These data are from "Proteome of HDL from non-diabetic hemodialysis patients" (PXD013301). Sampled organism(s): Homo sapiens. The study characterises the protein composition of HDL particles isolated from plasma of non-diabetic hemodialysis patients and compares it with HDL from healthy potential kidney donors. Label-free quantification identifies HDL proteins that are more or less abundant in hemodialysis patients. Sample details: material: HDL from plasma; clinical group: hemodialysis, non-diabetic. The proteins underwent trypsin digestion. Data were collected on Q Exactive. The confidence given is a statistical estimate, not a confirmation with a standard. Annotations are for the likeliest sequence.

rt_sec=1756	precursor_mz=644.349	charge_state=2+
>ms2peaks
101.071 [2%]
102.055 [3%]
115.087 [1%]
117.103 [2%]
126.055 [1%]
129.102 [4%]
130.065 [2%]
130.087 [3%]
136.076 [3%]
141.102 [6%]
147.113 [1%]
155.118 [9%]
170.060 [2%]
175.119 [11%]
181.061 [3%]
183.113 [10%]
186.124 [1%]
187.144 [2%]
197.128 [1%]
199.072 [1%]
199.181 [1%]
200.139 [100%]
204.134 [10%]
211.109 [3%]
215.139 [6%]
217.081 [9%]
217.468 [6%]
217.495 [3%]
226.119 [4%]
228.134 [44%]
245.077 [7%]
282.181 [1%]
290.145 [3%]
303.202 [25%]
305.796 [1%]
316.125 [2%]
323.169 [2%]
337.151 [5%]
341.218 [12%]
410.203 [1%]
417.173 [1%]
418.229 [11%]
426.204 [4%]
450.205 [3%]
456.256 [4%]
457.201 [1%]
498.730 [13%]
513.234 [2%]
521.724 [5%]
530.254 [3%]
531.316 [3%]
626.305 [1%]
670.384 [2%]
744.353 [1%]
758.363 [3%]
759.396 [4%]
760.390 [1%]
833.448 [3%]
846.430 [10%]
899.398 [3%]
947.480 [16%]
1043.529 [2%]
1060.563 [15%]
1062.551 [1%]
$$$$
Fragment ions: y1 = 204.134; y2 = 303.202; y3 = 418.229; y4 = 531.316; y6 = 759.396; y7 = 846.430; y8 = 947.480; y9 = 1060.563; b2 = 228.134; b3 = 341.218; y1-H2O = 186.124; y9-NH3 = 1043.529; b2-NH3 = 211.109; a2 = 200.139; int. LT-CO = 187.144; int. LT-H2O = 197.128; int. LT = 215.139; int. SNN = 316.125; int. TSNN = 417.173; int. NNID = 457.201
Peptide: NILTSNNIDVK[Carbamidomethyl]
How sure: 0.35
Other possibilities: NILTSNNID[Carbamidomethyl]VK (0.10)
Localization is not certain.
Precursor neutral mass: 1286.683 Da